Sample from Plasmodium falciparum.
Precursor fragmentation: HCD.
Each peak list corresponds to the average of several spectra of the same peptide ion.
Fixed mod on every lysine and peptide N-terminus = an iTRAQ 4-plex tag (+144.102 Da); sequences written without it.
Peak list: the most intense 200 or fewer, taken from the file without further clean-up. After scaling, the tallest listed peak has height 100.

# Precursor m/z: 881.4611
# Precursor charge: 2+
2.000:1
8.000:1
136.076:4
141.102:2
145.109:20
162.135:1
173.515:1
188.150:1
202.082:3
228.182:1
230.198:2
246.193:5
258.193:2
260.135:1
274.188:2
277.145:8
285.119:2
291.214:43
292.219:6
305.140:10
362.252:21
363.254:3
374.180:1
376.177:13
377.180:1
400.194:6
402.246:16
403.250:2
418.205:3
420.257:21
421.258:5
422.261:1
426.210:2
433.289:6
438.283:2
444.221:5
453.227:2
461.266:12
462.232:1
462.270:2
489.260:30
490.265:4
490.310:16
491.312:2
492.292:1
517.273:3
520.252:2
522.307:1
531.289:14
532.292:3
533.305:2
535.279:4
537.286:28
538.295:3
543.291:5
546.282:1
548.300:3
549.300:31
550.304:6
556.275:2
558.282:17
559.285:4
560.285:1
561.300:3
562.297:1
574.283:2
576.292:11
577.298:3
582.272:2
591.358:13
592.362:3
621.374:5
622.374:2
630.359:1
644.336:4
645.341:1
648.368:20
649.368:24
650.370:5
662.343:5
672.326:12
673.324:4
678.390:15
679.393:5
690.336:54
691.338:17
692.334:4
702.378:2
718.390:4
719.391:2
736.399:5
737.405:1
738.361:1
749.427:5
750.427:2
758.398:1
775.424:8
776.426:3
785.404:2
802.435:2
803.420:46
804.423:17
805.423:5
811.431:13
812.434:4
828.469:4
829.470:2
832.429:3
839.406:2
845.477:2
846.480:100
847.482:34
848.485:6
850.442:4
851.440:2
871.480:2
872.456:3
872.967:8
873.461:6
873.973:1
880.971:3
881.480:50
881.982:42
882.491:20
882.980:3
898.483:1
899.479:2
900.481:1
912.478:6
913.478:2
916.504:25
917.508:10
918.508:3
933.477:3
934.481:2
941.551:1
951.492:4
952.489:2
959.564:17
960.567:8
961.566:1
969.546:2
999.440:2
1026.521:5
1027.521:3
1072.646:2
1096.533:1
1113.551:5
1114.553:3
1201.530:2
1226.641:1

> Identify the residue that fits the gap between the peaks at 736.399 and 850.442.
Subtraction gives 114.043, which matches the residue mass of asparagine (N) (114.043).

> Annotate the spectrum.
- 136.076: Y immonium
- 145.109: intact tag
- 230.198: a1
- 258.193: b1
- 274.188: y1-NH3
- 291.214: y1
- 292.219: y1 iso1
- 402.246: y2-H2O
- 403.250: y2-H2O iso1
- 420.257: y2
- 421.258: y2 iso1
- 422.261: y2 iso2
- 531.289: y3-H2O
- 532.292: y3-H2O iso1
- 533.305: y3-H2O iso2
- 549.300: y3
- 550.304: y3 iso1
- 621.374: a4
- 622.374: a4 iso1
- 630.359: y4-H2O
- 648.368: y4
- 649.368: b4
- 650.370: b4 iso1
- 718.390: b5-H2O
- 719.391: b5-H2O iso1
- 736.399: b5
- 737.405: b5 iso1
- 811.431: y5
- 812.434: y5 iso1
- 832.429: b6-H2O
- 850.442: b6
- 851.440: b6 iso1
- 872.456: prec-H2O++
- 912.478: y6
- 913.478: y6 iso1
- 933.477: b7-H2O
- 934.481: b7-H2O iso1
- 951.492: b7
- 952.489: b7 iso1
- 1026.521: y7
- 1027.521: y7 iso1
- 1096.533: b8-H2O
- 1113.551: y8
- 1114.553: y8 iso1
- 1226.641: y9

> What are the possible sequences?
  IYDISNTYVEEK (prob. 99%)

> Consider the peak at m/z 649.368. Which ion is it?
You are looking at b4 at m/z 649.368, which corresponds to the first 4 residues (IYDI), charge 1+.

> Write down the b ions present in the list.
b1, b4, b5, b6 and b7.

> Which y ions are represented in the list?
y1, y2, y3, y4, y5, y6, y7, y8 and y9.